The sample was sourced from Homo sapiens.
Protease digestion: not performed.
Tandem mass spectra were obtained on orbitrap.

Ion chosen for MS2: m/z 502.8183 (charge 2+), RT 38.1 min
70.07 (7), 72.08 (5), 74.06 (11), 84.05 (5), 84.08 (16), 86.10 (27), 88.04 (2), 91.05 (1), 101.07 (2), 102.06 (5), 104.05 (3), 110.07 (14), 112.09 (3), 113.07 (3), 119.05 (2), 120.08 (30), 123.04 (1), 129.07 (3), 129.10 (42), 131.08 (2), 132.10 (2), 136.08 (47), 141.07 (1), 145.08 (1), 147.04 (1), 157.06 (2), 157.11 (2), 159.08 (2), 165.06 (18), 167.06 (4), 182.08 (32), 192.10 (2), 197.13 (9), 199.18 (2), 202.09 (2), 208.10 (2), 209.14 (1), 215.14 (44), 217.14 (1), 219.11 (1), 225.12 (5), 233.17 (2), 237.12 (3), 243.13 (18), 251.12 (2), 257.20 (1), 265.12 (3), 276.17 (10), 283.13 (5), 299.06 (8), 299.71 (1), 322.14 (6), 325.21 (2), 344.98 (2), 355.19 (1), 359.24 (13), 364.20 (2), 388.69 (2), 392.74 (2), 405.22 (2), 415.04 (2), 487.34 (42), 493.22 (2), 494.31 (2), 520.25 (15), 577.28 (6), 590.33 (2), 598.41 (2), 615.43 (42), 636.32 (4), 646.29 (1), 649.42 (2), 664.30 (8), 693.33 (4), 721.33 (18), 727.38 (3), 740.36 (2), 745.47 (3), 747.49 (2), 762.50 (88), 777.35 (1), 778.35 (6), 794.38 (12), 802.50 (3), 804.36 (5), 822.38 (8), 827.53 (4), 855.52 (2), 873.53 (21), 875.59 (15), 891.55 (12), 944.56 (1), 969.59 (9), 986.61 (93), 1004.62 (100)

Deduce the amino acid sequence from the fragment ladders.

Precursor at m/z 502.8183 and 2+, hence neutral mass 1003.622 Da.

y ladder, starting at 19.018 for water plus a proton, read from the C-terminus:
y1 132.10: +113.08 = L/I
y3 359.24: +227.14 = a gap that fits A + R, or L/I + N, or Q + V (order open)
y4 487.34: +128.10 = K
y5 615.43: +128.09 = K
y6 762.50: +147.07 = F
y7 875.59: +113.09 = L/I
Interval from the last y ion to the full peptide (MH+): 129.04 = E

b series, read from the N-terminus, beginning at a proton (1.007):
b2 243.13: +242.12 = a gap that fits E + L/I, or K + N (order open)
b 802.50: +559.37 = a gap, not read here
b 873.53: +71.03 = A
From the end of the b ladder to the whole peptide (MH+, less water): 113.09 = L/I

Given the precursor mass, the b ion at 802.50 and the y ion at 359.24 break bonds that are 156.10 apart: R

The spectrum matches ELFKKRAL, whose calculated mass is 1003.618 Da. Telling L from I takes more than these masses.

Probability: 0.99
Peak assignments: {"Imm-E-H2O": 84.05, "Imm-K-NH3": 84.08, "Imm-L/I": 86.10, "a1": 102.06, "Imm-R-NH3": 112.09, "Imm-F": 120.08, "y1": 132.10, "a2": 215.14, "b2-H2O": 225.12, "b2": 243.13, "y5-NH3 2+": 299.71, "y3": 359.24, "b6-H2O 2+": 392.74, "y4": 487.34, "y5-NH3": 598.41, "y5": 615.43, "y6-NH3": 745.47, "y6": 762.50, "b6": 802.50, "b7-H2O": 855.52, "b7": 873.53, "y7": 875.59, "precursor": 1004.62}